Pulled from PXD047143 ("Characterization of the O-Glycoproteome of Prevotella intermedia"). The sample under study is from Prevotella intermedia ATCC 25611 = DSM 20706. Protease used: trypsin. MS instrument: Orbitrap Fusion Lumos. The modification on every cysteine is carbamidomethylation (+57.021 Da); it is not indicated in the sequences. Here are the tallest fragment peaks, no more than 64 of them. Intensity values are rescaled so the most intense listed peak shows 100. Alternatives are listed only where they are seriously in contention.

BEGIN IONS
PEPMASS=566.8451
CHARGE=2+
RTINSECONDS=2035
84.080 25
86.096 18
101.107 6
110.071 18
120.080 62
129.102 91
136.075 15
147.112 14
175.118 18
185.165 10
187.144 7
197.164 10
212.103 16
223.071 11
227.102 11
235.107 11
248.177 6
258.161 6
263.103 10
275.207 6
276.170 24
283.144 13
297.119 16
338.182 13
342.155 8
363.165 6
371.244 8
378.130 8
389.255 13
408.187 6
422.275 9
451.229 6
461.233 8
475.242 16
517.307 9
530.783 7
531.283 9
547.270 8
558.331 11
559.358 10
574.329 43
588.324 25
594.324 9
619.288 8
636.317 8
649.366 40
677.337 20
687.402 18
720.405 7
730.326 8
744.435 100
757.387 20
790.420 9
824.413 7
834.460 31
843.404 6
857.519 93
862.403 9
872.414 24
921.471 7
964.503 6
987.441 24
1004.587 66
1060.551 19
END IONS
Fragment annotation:
y1 175.118
y5 517.307
y6 574.329
y8 744.435
y9 857.519
y10 1004.587
b2 276.170
b3 389.255
b5 559.358
b2-H2O 258.161
b3-H2O 371.244
a1 101.107
a2 248.177
prec-NH3^2 558.331
imm. K-NH3 84.080
imm. L/I 86.096
imm. F 120.080
Best match: KFIGIGTALGR
Confidence in the match: secure
Competing matches: none in contention
Modifications: none | Formula: C52H89N15O13 | Explained intensity: 44% | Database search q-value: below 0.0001